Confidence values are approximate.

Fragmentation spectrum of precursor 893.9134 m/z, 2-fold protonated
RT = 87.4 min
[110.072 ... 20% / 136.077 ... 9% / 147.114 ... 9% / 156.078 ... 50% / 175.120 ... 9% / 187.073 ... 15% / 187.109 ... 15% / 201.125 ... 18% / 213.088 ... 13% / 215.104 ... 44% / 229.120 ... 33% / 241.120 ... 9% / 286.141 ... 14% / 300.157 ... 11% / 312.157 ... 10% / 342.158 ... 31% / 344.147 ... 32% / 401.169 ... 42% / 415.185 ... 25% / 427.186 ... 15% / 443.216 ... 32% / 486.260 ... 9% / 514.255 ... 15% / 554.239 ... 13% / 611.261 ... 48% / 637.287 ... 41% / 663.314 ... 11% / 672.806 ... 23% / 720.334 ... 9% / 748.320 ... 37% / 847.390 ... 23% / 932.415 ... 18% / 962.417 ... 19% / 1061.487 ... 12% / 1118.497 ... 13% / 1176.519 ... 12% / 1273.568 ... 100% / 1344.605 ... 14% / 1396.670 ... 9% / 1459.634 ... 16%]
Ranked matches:
- VDIN(+0.98)APDVDVHGPDWH [0.99]
PTMs: deamidation on N4 | Monoisotopic mass: 1785.7958 Da | Share of listed intensity explained: 84% | Bonds covered: 13 of 15 | Protein match: Neuroblast differentiation-associated protein AHNAK (AHNAK, Q09666) | Taxon: Homo sapiens | Precursor neutral mass: 1785.812 Da | Order taken from the database: V1-D2, P13-D14
Fragment annotation:
[110.072 ... 20% = immonium H / 136.077 ... 9% = ? / 147.114 ... 9% = ? / 156.078 ... 50% = y1 / 175.120 ... 9% = ? / 187.073 ... 15% = int(N(+0.98)A) / 187.109 ... 15% = a2 / 201.125 ... 18% = int(DI-CO) / 213.088 ... 13% = int(PD) / 215.104 ... 44% = b2 / 229.120 ... 33% = int(DI) / 241.120 ... 9% = ? / 286.141 ... 14% = ? / 300.157 ... 11% = int(IN(+0.98)A) / 312.157 ... 10% = int(PDV) / 342.158 ... 31% = y2 / 344.147 ... 32% = int(DIN(+0.98)) / 401.169 ... 42% = ? / 415.185 ... 25% = int(DIN(+0.98)A) / 427.186 ... 15% = int(PDVD) / 443.216 ... 32% = b4 / 486.260 ... 9% = a5 / 514.255 ... 15% = b5 / 554.239 ... 13% = y4 / 611.261 ... 48% = y5 / 637.287 ... 41% = y11²⁺ / 663.314 ... 11% = int(PDVDVH) / 672.806 ... 23% = y12²⁺ / 720.334 ... 9% = ? / 748.320 ... 37% = y6 / 847.390 ... 23% = y7 / 932.415 ... 18% = ? / 962.417 ... 19% = y8 / 1061.487 ... 12% = y9 / 1118.497 ... 13% = ? / 1176.519 ... 12% = y10 / 1273.568 ... 100% = y11 / 1344.605 ... 14% = y12 / 1396.670 ... 9% = ? / 1459.634 ... 16% = y13]

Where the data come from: Sample from Homo sapiens. The fragmentation method was HCD.